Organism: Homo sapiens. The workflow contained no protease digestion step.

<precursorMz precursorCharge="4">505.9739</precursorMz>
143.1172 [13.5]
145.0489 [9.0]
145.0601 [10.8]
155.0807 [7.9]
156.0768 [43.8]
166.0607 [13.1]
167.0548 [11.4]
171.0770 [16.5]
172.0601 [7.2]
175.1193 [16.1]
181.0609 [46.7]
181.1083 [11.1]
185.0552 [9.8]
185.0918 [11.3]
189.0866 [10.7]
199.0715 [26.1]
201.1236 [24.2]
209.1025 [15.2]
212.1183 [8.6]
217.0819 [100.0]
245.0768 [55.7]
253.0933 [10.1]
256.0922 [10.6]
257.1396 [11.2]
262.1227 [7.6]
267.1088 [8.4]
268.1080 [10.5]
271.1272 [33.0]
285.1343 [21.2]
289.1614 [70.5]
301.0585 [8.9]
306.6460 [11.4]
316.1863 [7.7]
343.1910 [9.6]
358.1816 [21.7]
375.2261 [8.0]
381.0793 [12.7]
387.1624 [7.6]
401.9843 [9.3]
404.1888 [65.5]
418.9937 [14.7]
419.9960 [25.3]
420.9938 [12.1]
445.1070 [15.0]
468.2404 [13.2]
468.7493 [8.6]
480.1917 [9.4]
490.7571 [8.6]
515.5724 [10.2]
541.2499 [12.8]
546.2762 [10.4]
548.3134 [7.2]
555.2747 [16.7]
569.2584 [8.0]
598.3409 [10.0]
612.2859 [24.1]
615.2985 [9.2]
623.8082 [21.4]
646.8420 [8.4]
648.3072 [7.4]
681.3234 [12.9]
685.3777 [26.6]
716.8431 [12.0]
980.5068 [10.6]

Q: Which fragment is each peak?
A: 156.0768 y1 +H; 598.3409 y5; 685.3777 y6 +S; 343.1910 y6++; 980.5068 y9 +GTH; 490.7571 y9++; 555.2747 y10++ +E; 623.8082 y11++ +H; 681.3234 y12++ +D; 716.8431 y13++ +A; 569.2584 y16+++ +GSE; 245.0768 b2 +DE; 546.2762 y10-H2O++; 615.2985 y11-NH3++; 217.0819 a2

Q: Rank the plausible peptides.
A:
1. DEAGSEADHEGTHSTKRGH | confident, 99%

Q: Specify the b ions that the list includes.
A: b2.

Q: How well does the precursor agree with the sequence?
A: The deviation from the calculated m/z of 505.9730 is +1.7 ppm.

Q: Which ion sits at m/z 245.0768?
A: mz=245.0768; ion=b2; description=the first 2 residues (DE), charge 1+

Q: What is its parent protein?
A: Fibrinogen alpha chain (FGA, P02671), residues 605 to 623.